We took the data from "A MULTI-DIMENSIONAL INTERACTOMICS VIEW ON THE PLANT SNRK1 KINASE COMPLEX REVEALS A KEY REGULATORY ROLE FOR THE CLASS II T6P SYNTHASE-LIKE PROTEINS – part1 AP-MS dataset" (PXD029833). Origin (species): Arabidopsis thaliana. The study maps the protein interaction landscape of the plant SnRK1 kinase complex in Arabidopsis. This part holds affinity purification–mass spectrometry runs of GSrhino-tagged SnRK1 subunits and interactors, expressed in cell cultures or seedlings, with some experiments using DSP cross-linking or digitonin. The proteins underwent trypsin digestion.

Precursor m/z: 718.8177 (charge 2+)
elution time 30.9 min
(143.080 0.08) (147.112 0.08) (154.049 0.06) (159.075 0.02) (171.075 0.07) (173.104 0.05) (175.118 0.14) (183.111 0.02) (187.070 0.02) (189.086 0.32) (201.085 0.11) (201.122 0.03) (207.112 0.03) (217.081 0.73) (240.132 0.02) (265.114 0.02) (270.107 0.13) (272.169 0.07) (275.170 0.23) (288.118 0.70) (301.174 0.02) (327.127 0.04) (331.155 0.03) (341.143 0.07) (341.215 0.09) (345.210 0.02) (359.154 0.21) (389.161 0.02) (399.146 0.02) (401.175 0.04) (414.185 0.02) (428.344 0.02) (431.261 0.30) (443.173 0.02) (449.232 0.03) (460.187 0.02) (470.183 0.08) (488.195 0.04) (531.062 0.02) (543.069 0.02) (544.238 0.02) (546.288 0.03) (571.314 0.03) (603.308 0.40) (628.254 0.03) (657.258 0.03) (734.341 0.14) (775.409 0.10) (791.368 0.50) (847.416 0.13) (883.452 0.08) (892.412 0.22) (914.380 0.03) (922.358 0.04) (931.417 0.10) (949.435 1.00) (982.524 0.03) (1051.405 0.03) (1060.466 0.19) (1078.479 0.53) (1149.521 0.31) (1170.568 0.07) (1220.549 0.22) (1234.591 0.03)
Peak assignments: 147.112 is y1 +K; 275.170 is y3 +GA; 431.261 is y5 +GV; 546.288 is y6 +D; 603.308 is y7 +G; 734.341 is y8 +M; 791.368 is y9 +G; 892.412 is y10 +T; 949.435 is y11 +G; 1078.479 is y12 +E; 1149.521 is y13 +A; 1220.549 is y14 +A; 217.081 is b2 +SE; 288.118 is b3 +A; 359.154 is b4 +A; 488.195 is b5 +E; 201.122 is y2-NH3; 931.417 is y11-H2O; 1060.466 is y12-H2O; 270.107 is b3-H2O; 341.143 is b4-H2O; 470.183 is b5-H2O; 628.254 is b7-H2O; 189.086 is a2; 143.080 is AA internal; 159.075 is GT internal; 187.070 is EG internal; 201.085 is EA internal
Peptide: SEAAEGTGMGDGVGAK (0.99)
Mods: none
Formula: C56H93N17O25S
Calculated monoisotopic mass: 1435.6249 Da
Precursor error: -2.8 ppm
Measured neutral mass: 1435.621 Da
Order not shown by the fragments: S1-E2, G12-V13, G14-A15